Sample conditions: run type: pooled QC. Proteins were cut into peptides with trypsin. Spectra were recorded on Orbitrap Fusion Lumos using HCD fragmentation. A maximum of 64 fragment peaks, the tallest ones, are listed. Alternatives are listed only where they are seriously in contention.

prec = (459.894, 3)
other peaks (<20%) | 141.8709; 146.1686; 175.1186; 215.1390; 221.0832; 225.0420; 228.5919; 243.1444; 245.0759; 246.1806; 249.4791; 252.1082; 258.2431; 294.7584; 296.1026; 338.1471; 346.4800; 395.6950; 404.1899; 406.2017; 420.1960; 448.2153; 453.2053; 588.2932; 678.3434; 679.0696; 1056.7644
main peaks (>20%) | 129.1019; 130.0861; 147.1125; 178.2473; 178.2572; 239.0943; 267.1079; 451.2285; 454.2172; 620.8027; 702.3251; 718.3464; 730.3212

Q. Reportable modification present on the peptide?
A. None.

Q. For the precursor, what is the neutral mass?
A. From (m/z − 1.00728) × 3 we get 1376.660 Da.

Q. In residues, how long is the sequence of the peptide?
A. 11 residues.

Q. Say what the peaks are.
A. y1 +K 147.11, y6^2+ 395.70, y10^2+ 620.80, b2 +HE 267.11, b3 +A 338.15, b4 +L 451.23, b5 +H 588.29, b6 +N 702.33, b7^2+ +H 420.20, y1-H2O 129.10, y1-NH3 130.09, parent-NH3^3+ 454.22

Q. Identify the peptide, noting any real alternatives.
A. HEALHNHYTQK
Confidence in the match: high
Runners-up: none

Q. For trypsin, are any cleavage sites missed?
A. The peptide contains none.

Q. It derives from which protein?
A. Immunoglobulin gamma-1 heavy chain (P0DOX5), residues 431 to 441; number of other genes with the same peptide: 3.

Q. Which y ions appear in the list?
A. y1, y6 and y10.